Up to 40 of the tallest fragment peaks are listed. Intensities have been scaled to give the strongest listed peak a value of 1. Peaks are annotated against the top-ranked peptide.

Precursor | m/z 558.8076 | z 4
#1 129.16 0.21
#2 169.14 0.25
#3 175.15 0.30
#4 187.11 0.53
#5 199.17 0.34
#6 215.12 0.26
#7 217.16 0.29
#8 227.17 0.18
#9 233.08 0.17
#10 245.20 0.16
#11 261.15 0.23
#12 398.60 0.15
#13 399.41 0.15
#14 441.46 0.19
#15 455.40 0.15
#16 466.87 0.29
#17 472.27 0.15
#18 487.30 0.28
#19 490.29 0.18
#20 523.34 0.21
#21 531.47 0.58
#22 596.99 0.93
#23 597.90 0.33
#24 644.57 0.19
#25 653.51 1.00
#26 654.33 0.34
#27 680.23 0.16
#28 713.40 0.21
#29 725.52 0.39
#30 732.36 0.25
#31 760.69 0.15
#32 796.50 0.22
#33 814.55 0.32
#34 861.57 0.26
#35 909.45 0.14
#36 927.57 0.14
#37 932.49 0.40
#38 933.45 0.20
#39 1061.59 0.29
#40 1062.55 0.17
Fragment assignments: 175.15 -> y1 +R, 487.30 -> y4 +ALK, 732.36 -> y6 +NM, 861.57 -> y7 +E, 932.49 -> y8 +A, 466.87 -> y8^2, 1061.59 -> y9 +E, 531.47 -> y9^2, 596.99 -> y10^2 +M, 653.51 -> y11^2 +L, 760.69 -> y13^2 +TL, 215.12 -> b2 +TL, 472.27 -> b4 +KE, 713.40 -> b6 +IQ, 814.55 -> b7 +T, 927.57 -> b8 +L, 644.57 -> y11-H2O^2, 796.50 -> b7-H2O, 187.11 -> a2, 909.45 -> b16^2 or b8-H2O, 933.45 -> y8 13C, 1062.55 -> y9 13C
Proposed sequence: TLKEIQTLLMEAENMALKR
Certainty: 0.99
Chemical formula: C96H170N26O30S2
Precursor error: -0.2 ppm
Intensity explained: 64%
Backbone bonds with an ion: 12 of 18
Protein match: Centrosome-associated protein ALMS1 (Alms1, Q8K4E0)
Residues: 1421-1439
Taxon: Mus musculus
Neutral mass: 2231.201 Da
Order taken from the database: T1-L2, K3-E4, I5-Q6, N14-M15, A16-K18

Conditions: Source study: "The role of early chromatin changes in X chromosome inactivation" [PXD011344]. The sample originates from Mus musculus. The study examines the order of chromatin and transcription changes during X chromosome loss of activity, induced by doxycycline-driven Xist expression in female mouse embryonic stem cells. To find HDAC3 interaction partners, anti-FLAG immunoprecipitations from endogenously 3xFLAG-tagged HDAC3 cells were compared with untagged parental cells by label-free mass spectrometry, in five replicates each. Sample details: strain: TX1072 female embryonic stem cell line or derived clone; material: embryonic stem cell nuclear extract; extract: anti-FLAG immunoprecipitation, on-bead digest. The protease used was trypsin. Precursors were fragmented using HCD; instrument: Orbitrap Fusion. Expect fragment mass errors of up to 0.5 m/z.